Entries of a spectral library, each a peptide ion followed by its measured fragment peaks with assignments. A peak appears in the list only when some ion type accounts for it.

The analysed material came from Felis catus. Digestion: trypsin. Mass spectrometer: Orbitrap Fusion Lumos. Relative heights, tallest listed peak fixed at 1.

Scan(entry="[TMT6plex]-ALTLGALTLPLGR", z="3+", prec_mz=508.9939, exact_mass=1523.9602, mz=[175.12, 183.15, 211.14, 221.64, 230.17, 268.17, 301.21, 414.29, 425.25, 442.28, 497.33, 515.34, 555.36, 628.42, 656.41, 657.45, 685.44, 728.49, 756.48, 769.49, 869.57, 952.60], h=[0.089, 0.145, 0.096, 0.092, 0.192, 0.065, 0.082, 0.176, 0.140, 1.000, 0.110, 0.373, 0.244, 0.178, 0.546, 0.129, 0.825, 0.121, 0.822, 0.111, 0.109, 0.169], label=["y1", "internal LP-CO", "internal LP", "y4++", "cleaved tag", "internal PLG", "b1", "b2", "y4-NH3", "y4", "b3-H2O", "b3", "y5", "b4", "y6", "a5", "b5", "a6", "b6", "y7", "b7", "b8-H2O"])
Est. probability: 0.99

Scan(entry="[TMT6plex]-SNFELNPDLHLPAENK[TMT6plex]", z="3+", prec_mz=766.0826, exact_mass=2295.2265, mz=[110.07, 120.08, 230.17, 298.14, 376.28, 698.86, 707.36, 787.45, 820.44, 934.48, 1146.56, 1259.65], h=[0.795, 0.253, 0.835, 0.118, 0.536, 0.181, 0.295, 1.000, 0.171, 0.528, 0.392, 0.438], label=["Imm-H", "Imm-F", "cleaved tag", "internal PAE", "y1", "b10++", "b4", "y5", "b5", "b6", "b8", "b9"])
Est. probability: 0.99

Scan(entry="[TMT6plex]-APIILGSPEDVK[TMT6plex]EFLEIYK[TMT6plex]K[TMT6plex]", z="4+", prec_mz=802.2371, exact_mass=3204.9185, mz=[183.15, 211.14, 230.17, 273.21, 301.21, 324.23, 376.28, 505.34, 511.34, 624.43, 662.09, 699.94, 700.43, 737.51, 775.79, 794.53, 797.73, 797.98, 804.80, 823.81, 861.51, 881.56, 896.60, 899.20, 943.09, 969.25, 992.62, 1099.13, 1163.19, 1222.68, 1235.21, 1291.75, 1348.29], h=[0.264, 0.370, 0.851, 0.382, 0.801, 0.200, 0.267, 0.276, 0.335, 0.519, 1.000, 0.180, 0.159, 0.227, 0.511, 0.158, 0.214, 0.164, 0.180, 0.330, 0.289, 0.209, 0.225, 0.270, 0.176, 0.618, 0.237, 0.171, 0.566, 0.225, 0.651, 0.501, 0.205], label=["internal PI-CO", "internal PI", "cleaved tag", "a1", "b1", "internal PII", "y1", "y4++", "b3", "b4", "y10+++", "y7++", "y11+++", "b5", "y13+++", "b6", "precursor-H2O++++", "precursor-NH3++++", "y14+++", "y15+++", "y16+++", "b7", "y3", "y17+++", "y9++", "y19+++", "y10++", "b16++", "y13++", "b10", "y15++", "y16++", "y17++"])
Est. probability: 0.99